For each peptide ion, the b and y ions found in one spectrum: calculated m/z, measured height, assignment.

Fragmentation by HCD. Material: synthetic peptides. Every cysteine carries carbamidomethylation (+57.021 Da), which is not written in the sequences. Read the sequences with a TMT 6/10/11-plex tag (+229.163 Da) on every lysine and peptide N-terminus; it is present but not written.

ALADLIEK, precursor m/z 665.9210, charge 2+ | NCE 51
> Ion at 301.207, int. 81 "b1"
> Ion at 376.276, int. 19 "y1"
> Ion at 414.291, int. 33 "b2"
> Ion at 485.328, int. 16 "b3"
> Ion at 505.318, int. 12 "y2"
> Ion at 600.355, int. 100 "b4"
> Ion at 618.402, int. 4 "y3"
> Ion at 713.440, int. 9 "b5"
> Ion at 731.486, int. 2 "y4"

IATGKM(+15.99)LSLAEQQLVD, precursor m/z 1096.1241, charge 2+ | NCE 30
> Ion at 233.113, int. 2 "y2"
> Ion at 343.254, int. 14 "b1"
> Ion at 414.291, int. 8 "b2"
> Ion at 474.256, int. 3 "y4"
> Ion at 515.339, int. 5 "b3"
> Ion at 602.314, int. 2 "y5"
> Ion at 638.889, int. 8 "b8++"
> Ion at 695.431, int. 11 "b9++"
> Ion at 730.949, int. 17 "b10++"
> Ion at 795.470, int. 18 "b11++"
> Ion at 859.500, int. 35 "b12++"
> Ion at 923.529, int. 100 "b13++"
> Ion at 929.618, int. 4 "b5"
> Ion at 980.071, int. 78 "b14++"
> Ion at 1029.605, int. 38 "b15++"
> Ion at 1076.654, int. 2 "b6"
> Ion at 1189.738, int. 4 "b7"
> Ion at 1276.770, int. 3 "b8"
> Ion at 1389.854, int. 4 "b9"
> Ion at 1460.891, int. 3 "b10"
> Ion at 1589.934, int. 4 "b11"
> Ion at 1717.992, int. 1 "b12"

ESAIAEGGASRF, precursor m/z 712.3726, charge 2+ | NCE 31
> Ion at 166.086, int. 3 "y1"
> Ion at 322.187, int. 3 "y2"
> Ion at 359.213, int. 59 "b1"
> Ion at 409.219, int. 4 "y3"
> Ion at 446.245, int. 32 "b2"
> Ion at 480.257, int. 3 "y4"
> Ion at 517.282, int. 61 "b3"
> Ion at 537.278, int. 8 "y5"
> Ion at 594.299, int. 100 "y6"
> Ion at 629.833, int. 87 "b11++"
> Ion at 630.366, int. 89 "b4"
> Ion at 701.403, int. 76 "b5"
> Ion at 723.342, int. 22 "y7"
> Ion at 794.379, int. 58 "y8"
> Ion at 830.446, int. 87 "b6"
> Ion at 887.467, int. 18 "b7"
> Ion at 907.463, int. 30 "y9"
> Ion at 944.489, int. 34 "b8"
> Ion at 978.500, int. 28 "y10"
> Ion at 1015.526, int. 26 "b9"
> Ion at 1065.532, int. 76 "y11"
> Ion at 1102.558, int. 13 "b10"

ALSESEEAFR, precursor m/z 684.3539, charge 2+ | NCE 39
> Ion at 175.119, int. 100 "y1"
> Ion at 301.207, int. 81 "b1"
> Ion at 322.187, int. 11 "y2"
> Ion at 393.224, int. 66 "y3"
> Ion at 414.291, int. 45 "b2"
> Ion at 501.323, int. 26 "b3"
> Ion at 522.267, int. 40 "y4"
> Ion at 630.366, int. 43 "b4"
> Ion at 651.310, int. 6 "y5"
> Ion at 717.398, int. 29 "b5"
> Ion at 738.342, int. 39 "y6"
> Ion at 846.441, int. 52 "b6"
> Ion at 867.384, int. 9 "y7"
> Ion at 954.416, int. 34 "y8"
> Ion at 975.483, int. 52 "b7"
> Ion at 1046.520, int. 32 "b8"
> Ion at 1067.500, int. 29 "y9"
> Ion at 1193.589, int. 17 "b9"

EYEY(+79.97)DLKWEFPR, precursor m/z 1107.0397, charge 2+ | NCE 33
> Ion at 175.119, int. 21 "y1"
> Ion at 272.172, int. 72 "y2"
> Ion at 359.213, int. 93 "b1"
> Ion at 419.240, int. 100 "y3"
> Ion at 522.276, int. 32 "b2"
> Ion at 548.283, int. 28 "y4"
> Ion at 602.856, int. 27 "y7++"
> Ion at 651.319, int. 37 "b3"
> Ion at 660.369, int. 5 "y8++"
> Ion at 734.362, int. 50 "y5"
> Ion at 781.884, int. 10 "y9++"
> Ion at 833.402, int. 6 "b8++"
> Ion at 894.348, int. 10 "b4"
> Ion at 897.923, int. 14 "b9++"
> Ion at 927.937, int. 45 "y11++"
> Ion at 971.457, int. 26 "b10++"
> Ion at 1009.375, int. 98 "b5"
> Ion at 1019.984, int. 17 "b11++"
> Ion at 1091.620, int. 15 "y6"
> Ion at 1122.459, int. 9 "b6"
> Ion at 1204.704, int. 78 "y7"
> Ion at 1479.717, int. 12 "b7"

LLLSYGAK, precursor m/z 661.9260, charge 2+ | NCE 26
> Ion at 343.254, int. 82 "b1"
> Ion at 376.276, int. 29 "y1"
> Ion at 447.313, int. 16 "y2"
> Ion at 456.338, int. 79 "b2"
> Ion at 504.334, int. 57 "y3"
> Ion at 569.422, int. 83 "b3"
> Ion at 656.454, int. 41 "b4"
> Ion at 667.398, int. 42 "y4"
> Ion at 754.430, int. 100 "y5"
> Ion at 819.518, int. 22 "b5"
> Ion at 867.514, int. 74 "y6"
> Ion at 876.539, int. 10 "b6"
> Ion at 947.576, int. 16 "b7"
> Ion at 980.598, int. 70 "y7"

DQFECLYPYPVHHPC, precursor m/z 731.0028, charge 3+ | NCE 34
> Ion at 179.048, int. 35 "y1"
> Ion at 276.101, int. 48 "y2"
> Ion at 345.197, int. 23 "b1"
> Ion at 373.674, int. 13 "y6++"
> Ion at 413.160, int. 28 "y3"
> Ion at 455.205, int. 7 "y7++"
> Ion at 473.256, int. 50 "b2"
> Ion at 503.732, int. 4 "y8++"
> Ion at 550.219, int. 17 "y4"
> Ion at 585.263, int. 2 "y9++"
> Ion at 620.324, int. 47 "b3"
> Ion at 649.287, int. 4 "y5"
> Ion at 746.340, int. 47 "y6"
> Ion at 749.367, int. 78 "b4"
> Ion at 909.404, int. 100 "y7"
> Ion at 1006.456, int. 31 "y8"
> Ion at 1022.481, int. 45 "b6"
> Ion at 1169.520, int. 3 "y9"
> Ion at 1185.545, int. 13 "b7"

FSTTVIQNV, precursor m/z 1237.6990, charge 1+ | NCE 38
> Ion at 232.129, int. 1 "y2"
> Ion at 377.239, int. 33 "b1"
> Ion at 464.271, int. 27 "b2"
> Ion at 565.318, int. 43 "b3"
> Ion at 666.366, int. 100 "b4"
> Ion at 765.434, int. 56 "b5"
> Ion at 878.518, int. 18 "b6"
> Ion at 1006.577, int. 7 "b7"
> Ion at 1120.620, int. 1 "b8"

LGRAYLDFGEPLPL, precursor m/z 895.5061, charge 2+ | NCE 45
> Ion at 229.155, int. 100 "y2"
> Ion at 343.254, int. 13 "b1"
> Ion at 400.276, int. 6 "b2"
> Ion at 509.798, int. 53 "b7++"
> Ion at 556.377, int. 8 "b3"
> Ion at 611.843, int. 10 "b9++"
> Ion at 627.414, int. 2 "b4"
> Ion at 676.364, int. 6 "b10++"
> Ion at 724.890, int. 2 "b11++"
> Ion at 790.477, int. 5 "b5"
> Ion at 903.561, int. 4 "b6"
> Ion at 1018.588, int. 26 "b7"
> Ion at 1165.657, int. 2 "b8"
> Ion at 1222.678, int. 3 "b9"
> Ion at 1351.721, int. 3 "b10"

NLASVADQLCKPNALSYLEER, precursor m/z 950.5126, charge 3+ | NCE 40
> Ion at 175.119, int. 71 "y1"
> Ion at 304.162, int. 56 "y2"
> Ion at 344.213, int. 97 "b1"
> Ion at 433.204, int. 5 "y3"
> Ion at 457.297, int. 63 "b2"
> Ion at 528.334, int. 69 "b3"
> Ion at 546.288, int. 10 "y4"
> Ion at 615.366, int. 63 "b4"
> Ion at 709.352, int. 10 "y5"
> Ion at 714.435, int. 33 "b5"
> Ion at 774.933, int. 10 "y11++"
> Ion at 785.472, int. 30 "b6"
> Ion at 796.384, int. 18 "y6"
> Ion at 829.969, int. 17 "b11++"
> Ion at 854.948, int. 7 "y12++"
> Ion at 900.499, int. 67 "b7"
> Ion at 909.468, int. 17 "y7"
> Ion at 935.516, int. 7 "b13++"
> Ion at 971.035, int. 9 "b14++"
> Ion at 975.519, int. 22 "y14++"
> Ion at 980.505, int. 17 "y8"
> Ion at 1027.577, int. 11 "b15++"
> Ion at 1028.557, int. 31 "b8"
> Ion at 1068.552, int. 5 "y16++"
> Ion at 1071.093, int. 6 "b16++"
> Ion at 1094.548, int. 10 "y9"
> Ion at 1141.641, int. 11 "b9"
> Ion at 1161.602, int. 6 "y18++"
> Ion at 1191.600, int. 100 "y10"

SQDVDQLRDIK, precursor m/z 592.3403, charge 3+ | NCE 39
> Ion at 317.202, int. 19 "b1"
> Ion at 376.276, int. 57 "y1"
> Ion at 380.748, int. 2 "y4++"
> Ion at 437.290, int. 4 "y5++"
> Ion at 445.261, int. 17 "b2"
> Ion at 489.360, int. 49 "y2"
> Ion at 501.319, int. 79 "y6++"
> Ion at 558.832, int. 3 "y7++"
> Ion at 560.288, int. 100 "b3"
> Ion at 604.387, int. 34 "y3"
> Ion at 608.367, int. 42 "y8++"
> Ion at 643.831, int. 15 "b9++"
> Ion at 659.356, int. 20 "b4"
> Ion at 665.880, int. 4 "y9++"
> Ion at 729.909, int. 2 "y10++"
> Ion at 774.383, int. 61 "b5"
> Ion at 902.442, int. 13 "b6"